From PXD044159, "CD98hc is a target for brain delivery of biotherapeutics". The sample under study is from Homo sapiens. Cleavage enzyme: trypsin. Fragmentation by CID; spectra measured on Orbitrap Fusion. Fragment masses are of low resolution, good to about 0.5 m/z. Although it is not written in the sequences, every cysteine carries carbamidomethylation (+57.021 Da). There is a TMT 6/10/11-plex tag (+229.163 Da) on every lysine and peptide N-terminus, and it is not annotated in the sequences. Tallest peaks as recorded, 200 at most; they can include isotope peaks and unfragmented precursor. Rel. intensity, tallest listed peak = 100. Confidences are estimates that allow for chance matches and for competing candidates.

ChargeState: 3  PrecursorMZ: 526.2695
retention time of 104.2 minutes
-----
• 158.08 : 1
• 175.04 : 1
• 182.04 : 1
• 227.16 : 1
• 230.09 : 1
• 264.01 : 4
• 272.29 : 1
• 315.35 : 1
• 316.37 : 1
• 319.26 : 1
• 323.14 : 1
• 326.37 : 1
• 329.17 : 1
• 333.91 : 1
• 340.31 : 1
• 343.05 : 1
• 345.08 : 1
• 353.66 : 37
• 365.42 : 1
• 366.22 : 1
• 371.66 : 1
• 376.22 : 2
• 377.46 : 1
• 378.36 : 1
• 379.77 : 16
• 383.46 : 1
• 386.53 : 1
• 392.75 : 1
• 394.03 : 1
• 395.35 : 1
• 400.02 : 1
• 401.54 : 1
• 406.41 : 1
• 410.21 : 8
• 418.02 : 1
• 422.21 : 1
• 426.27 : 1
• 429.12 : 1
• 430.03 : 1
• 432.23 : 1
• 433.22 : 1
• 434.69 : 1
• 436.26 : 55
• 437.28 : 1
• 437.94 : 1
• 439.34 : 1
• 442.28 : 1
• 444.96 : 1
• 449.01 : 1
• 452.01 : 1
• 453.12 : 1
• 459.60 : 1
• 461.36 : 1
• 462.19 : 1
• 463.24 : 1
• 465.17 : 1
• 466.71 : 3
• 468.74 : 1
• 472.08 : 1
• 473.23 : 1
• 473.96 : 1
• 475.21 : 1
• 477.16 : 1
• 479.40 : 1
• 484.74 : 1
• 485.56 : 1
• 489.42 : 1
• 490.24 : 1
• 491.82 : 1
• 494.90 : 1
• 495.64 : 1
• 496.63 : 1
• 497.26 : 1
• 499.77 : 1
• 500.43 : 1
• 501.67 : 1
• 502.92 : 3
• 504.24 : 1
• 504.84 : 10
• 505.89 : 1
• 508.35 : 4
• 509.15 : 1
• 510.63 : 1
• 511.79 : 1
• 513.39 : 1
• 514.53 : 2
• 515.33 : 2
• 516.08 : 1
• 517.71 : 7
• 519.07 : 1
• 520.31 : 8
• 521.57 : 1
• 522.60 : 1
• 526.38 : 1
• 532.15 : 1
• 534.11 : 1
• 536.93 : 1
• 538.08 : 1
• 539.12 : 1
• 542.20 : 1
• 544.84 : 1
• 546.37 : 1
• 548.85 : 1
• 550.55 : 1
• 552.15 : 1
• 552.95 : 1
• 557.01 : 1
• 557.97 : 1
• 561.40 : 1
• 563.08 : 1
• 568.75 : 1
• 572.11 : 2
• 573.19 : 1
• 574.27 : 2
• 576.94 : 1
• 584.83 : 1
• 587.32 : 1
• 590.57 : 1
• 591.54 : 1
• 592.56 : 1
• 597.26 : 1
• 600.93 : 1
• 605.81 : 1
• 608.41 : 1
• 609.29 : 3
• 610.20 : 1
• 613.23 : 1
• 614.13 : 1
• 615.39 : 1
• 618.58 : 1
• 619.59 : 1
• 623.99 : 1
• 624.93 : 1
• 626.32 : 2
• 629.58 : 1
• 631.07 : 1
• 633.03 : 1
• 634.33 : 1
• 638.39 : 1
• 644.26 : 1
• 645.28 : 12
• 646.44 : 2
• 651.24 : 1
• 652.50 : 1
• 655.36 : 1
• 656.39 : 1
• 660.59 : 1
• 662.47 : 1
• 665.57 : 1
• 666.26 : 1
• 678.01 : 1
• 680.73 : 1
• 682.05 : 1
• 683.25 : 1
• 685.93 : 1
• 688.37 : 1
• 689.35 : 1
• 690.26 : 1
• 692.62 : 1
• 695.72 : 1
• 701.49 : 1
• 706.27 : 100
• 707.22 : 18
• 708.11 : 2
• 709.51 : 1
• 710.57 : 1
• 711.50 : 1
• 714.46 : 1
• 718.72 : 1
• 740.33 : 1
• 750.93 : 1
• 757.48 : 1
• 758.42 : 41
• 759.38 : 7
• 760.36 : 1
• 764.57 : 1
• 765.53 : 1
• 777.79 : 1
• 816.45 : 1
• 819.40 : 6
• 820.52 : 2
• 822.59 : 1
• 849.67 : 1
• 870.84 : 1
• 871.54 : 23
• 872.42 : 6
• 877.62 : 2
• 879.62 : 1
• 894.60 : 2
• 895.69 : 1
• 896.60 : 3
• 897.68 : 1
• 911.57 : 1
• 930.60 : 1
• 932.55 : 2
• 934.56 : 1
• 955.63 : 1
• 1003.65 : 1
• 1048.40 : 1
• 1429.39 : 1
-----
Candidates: {"ACLALLPCCNR": "99%"}
Formula: C62[13C]4H114N19[15N]O18S3 | Calculated mass: 1575.7887 Da | Mass error: -1.3 ppm | Backbone bonds with an ion: 4 of 10 | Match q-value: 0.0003 | Order taken from the database: A1-A4, C8-R11
Identified fragments: 609.29: y(4) | 706.27: y(5) | 353.66: y(5)^2 | 819.40: y(6) | 410.21: y(6)^2 | 466.71: y(7)^2 | 645.28: b(4) | 758.42: b(5) | 379.77: b(5)^2 | 871.54: b(6) | 436.26: b(6)^2 | 520.31: prec-18^3 | 610.20: y(4)+i | 646.44: b(4)+i | 707.22: y(5)+i | 759.38: b(5)+i | 820.52: y(6)+i | 872.42: b(6)+i